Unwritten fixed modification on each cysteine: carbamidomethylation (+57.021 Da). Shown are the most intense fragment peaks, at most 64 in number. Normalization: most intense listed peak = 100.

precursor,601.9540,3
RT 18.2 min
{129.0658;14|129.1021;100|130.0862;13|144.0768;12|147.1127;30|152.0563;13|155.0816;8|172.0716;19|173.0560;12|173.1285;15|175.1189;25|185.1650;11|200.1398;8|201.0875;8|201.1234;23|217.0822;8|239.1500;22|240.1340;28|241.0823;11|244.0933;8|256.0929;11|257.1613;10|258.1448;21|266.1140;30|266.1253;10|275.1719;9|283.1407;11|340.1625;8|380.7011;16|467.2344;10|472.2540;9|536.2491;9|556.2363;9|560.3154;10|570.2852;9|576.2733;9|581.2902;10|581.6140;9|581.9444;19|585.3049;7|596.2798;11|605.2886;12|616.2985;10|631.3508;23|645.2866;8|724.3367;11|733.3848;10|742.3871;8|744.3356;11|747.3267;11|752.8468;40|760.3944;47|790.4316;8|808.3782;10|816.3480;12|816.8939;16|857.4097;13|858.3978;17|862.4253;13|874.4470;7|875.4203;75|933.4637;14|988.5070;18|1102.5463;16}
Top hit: [Carbamyl]-QKGSEENLDEAREQK (confidence 99%)
Elemental formula: C71H118N24O31
Calculated monoisotopic mass: 1802.8395 Da
Intensity explained: 60%
Bond coverage: 12 of 14
Precursor neutral mass: 1802.840 Da
Order not shown by the fragments: S4-E5, R12-E13
Annotation: 147.1127 = y1 | 275.1719 = y2 | 560.3154 = y4 | 631.3508 = y5 | 760.3944 = y6 | 380.7011 = y6²⁺ | 875.4203 = y7 | 988.5070 = y8 | 1102.5463 = y9 | 616.2985 = y10²⁺ | 724.3367 = y12²⁺ | 752.8468 = y13²⁺ | 816.8939 = y14²⁺ | 172.0716 = b1 | 816.3480 = b7 | 129.1021 = y1-H2O | 130.0862 = y1-NH3 | 257.1613 = y2-H2O | 258.1448 = y2-NH3 | 742.3871 = y6-H2O | 857.4097 = y7-H2O | 858.3978 = y7-NH3 | 744.3356 = y13-NH3²⁺ | 808.3782 = y14-NH3²⁺ | 283.1407 = b2-NH3 | 340.1625 = b3-NH3 | 556.2363 = b5-NH3 | 144.0768 = a1 | 596.2798 = precursor-NH3³⁺ | 201.0875 = internal EA | 217.0822 = internal SE | 244.0933 = internal EN

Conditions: The sample is from Homo sapiens. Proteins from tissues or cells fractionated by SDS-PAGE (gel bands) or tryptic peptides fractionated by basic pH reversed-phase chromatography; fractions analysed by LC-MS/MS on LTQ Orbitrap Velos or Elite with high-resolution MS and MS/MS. Digest: trypsin. Fragmentation by HCD.